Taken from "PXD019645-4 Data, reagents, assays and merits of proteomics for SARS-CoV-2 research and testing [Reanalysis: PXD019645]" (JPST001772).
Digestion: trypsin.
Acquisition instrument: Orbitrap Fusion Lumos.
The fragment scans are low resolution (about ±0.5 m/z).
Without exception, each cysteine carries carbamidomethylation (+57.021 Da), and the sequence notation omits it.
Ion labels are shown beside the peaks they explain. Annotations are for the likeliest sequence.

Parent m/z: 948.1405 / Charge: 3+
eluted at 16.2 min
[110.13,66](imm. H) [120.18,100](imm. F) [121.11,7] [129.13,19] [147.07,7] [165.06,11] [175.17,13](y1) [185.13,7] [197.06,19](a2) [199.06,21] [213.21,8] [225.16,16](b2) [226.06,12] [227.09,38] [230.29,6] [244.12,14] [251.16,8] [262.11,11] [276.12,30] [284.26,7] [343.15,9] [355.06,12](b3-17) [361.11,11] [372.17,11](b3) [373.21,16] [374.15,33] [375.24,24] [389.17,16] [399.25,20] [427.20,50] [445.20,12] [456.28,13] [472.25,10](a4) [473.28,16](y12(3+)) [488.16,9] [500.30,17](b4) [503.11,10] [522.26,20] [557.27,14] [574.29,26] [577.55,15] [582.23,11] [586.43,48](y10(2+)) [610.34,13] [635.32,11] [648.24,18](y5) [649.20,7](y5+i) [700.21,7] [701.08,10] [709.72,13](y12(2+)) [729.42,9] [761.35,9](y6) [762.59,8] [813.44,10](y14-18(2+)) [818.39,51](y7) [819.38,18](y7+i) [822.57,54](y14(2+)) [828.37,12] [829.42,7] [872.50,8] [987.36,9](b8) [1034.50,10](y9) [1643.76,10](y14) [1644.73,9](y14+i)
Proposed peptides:
  (-17.03)-QIFQEDKDLVPEFVHSEGLSCLIR (0.99)
Calculated monoisotopic mass: 2841.4007 Da; Intensity explained: 48%; Cleavages seen: 12 of 23; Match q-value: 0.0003; Observed mass: 2841.400 Da; Order not fixed by the main ion series: Q1-I2, E5-D8, L9-V10, P11-E12, F13-V14, S16-E17, S20-I23